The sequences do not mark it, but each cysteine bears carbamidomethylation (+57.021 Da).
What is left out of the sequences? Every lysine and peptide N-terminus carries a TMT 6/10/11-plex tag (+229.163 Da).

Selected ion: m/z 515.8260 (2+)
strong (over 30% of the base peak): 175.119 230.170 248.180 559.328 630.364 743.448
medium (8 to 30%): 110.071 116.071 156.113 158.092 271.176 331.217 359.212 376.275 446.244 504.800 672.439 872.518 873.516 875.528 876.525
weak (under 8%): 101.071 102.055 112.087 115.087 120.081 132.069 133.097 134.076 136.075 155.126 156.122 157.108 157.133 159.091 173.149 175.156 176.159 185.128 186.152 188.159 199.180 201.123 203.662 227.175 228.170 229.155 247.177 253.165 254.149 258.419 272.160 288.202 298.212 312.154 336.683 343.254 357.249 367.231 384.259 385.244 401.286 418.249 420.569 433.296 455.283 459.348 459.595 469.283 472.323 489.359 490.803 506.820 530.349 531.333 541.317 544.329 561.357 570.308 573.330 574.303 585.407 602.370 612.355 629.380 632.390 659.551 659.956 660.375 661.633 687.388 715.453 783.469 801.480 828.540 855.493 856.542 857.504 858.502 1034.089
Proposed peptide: ESLALLR
Reliability: 50%
Close rivals: ESLAILR 50%
Measured neutral mass: 1029.637 Da
Peak identities for the leading candidate:
- 175.119: y1
- 288.202: y2
- 401.286: y3
- 472.323: y4
- 585.407: y5
- 672.439: y6
- 359.212: b1
- 446.244: b2
- 559.328: b3
- 630.364: b4
- 743.448: b5
- 157.108: y1-18
- 158.092: y1-17
- 271.176: y2-17
- 384.259: y3-17
- 541.317: b3-18
- 612.355: b4-18
- 331.217: a1
- 418.249: a2
- 531.333: a3
- 602.370: a4
- 715.453: a5
- 506.820: prec-18(2+)
- 157.133: int(LA-28)
- 185.128: int(LA)
- 199.180: int(LL-28)
- 201.123: int(SL)
- 227.175: int(LL)
- 254.149: int(SLA-18)
- 272.160: int(SLA)
- 298.212: int(LAL)
- 385.244: int(SLAL)
- 102.055: immonium E
- 112.087: immonium R-17
- 230.170: cleaved tag

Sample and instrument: The sample material stems from Mus musculus. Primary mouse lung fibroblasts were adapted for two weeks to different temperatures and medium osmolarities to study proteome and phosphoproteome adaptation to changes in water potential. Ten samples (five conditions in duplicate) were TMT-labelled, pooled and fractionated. Sample details: material: primary lung fibroblasts; tmt channels: control, hypoosmotic, hyperosmotic, low temperature, high temperature (duplicates) mixed in one run. Enzyme used for proteolysis: trypsin. Fragment spectra were generated by HCD and measured on Q Exactive.